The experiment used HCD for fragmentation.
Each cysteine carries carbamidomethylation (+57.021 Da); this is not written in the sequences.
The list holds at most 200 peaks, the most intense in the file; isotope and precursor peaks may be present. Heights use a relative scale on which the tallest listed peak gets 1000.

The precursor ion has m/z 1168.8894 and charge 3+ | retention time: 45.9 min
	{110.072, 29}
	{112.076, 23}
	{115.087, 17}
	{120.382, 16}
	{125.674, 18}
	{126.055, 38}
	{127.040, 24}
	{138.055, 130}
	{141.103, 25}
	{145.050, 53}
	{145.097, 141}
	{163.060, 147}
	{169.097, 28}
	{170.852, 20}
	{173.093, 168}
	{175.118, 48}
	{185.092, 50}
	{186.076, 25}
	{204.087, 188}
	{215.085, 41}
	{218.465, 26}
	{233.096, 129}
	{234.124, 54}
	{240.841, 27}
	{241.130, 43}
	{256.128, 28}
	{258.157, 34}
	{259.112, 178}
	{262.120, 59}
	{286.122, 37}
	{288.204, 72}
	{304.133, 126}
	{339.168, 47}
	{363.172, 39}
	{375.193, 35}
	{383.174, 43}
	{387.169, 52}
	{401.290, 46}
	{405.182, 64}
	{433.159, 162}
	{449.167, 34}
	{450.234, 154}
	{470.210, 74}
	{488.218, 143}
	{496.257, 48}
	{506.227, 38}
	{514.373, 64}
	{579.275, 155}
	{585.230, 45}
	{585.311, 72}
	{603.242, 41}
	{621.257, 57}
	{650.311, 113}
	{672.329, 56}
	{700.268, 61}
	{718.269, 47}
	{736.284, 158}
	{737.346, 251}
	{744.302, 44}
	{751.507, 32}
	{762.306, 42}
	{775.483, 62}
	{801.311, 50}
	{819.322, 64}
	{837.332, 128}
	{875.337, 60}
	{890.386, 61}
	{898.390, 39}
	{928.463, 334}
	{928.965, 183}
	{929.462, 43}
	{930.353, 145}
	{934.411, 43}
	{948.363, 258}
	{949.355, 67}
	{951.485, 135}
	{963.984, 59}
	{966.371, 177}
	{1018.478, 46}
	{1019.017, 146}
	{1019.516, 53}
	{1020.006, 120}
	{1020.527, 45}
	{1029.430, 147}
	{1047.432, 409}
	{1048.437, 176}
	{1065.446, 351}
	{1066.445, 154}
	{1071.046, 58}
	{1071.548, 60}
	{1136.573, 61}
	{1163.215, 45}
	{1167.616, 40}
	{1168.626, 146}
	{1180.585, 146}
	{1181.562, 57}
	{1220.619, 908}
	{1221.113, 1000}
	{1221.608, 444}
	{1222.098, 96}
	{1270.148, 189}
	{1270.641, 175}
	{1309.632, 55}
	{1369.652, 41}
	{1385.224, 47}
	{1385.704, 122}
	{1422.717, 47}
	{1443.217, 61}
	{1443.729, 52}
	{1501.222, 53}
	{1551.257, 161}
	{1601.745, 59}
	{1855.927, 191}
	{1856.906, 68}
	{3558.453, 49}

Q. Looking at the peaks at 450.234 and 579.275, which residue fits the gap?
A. Delta = 129.041; match: glutamate (E) (residue mass 129.043).

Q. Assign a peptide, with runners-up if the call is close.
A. TAMTTDDTEVPAMTLAPGHAALETQTLSAETSSR (prob. 0.99)

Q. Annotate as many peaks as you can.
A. 1221.113 [y24++ isotope]; 1220.619 [y24++]; 1221.608 [y24++ 2nd isotope]; 1047.432 [b10-H2O]; 1065.446 [b10]; 928.463 [y18++]; 948.363 [b9-H2O]; 737.346 [y7]; 1855.927 [y18]; 1270.148 [y25++]; 928.965 [y18++ isotope]; 966.371 [b9]; 1048.437 [b10-H2O isotope]; 1270.641 [y25++ isotope]; 173.093 [b2]; 433.159 [internal-TTDD]; 736.284 [b7]; 579.275 [y5]; 450.234 [y4]; 1066.445 [b10 isotope]; 1180.585 [y11]; 488.218 [b5-H2O]; 145.097 [a2]; 951.485 [y9]; 233.096 [internal-MT]; 837.332 [b8]; 304.133 [b3]; 650.311 [y6]; 585.311 [internal-PAMTLA]; 405.182 [b4]; 819.322 [b8-H2O]; 1136.573 [y22++]; 1071.548 [y21++ isotope]; 963.984 [y19++]; 1071.046 [y21++]; 621.257 [b6]; 1309.632 [y12]; 387.169 [b4-H2O]; 175.118 [y1]; 1422.717 [y13]; 718.269 [b7-H2O]; 1163.215 [prec-NH3+++]; 929.462 [y18++ 2nd isotope]; 215.085 [internal-MT-H2O]; 603.242 [b6-H2O]; 506.227 [b5]; 286.122 [b3-H2O]; 110.072 [Imm-H]; 169.097 [internal-PA]; 141.103 [internal-PA-CO]

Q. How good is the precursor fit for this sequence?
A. Calculated m/z: 1168.8871; error: +1.9 ppm.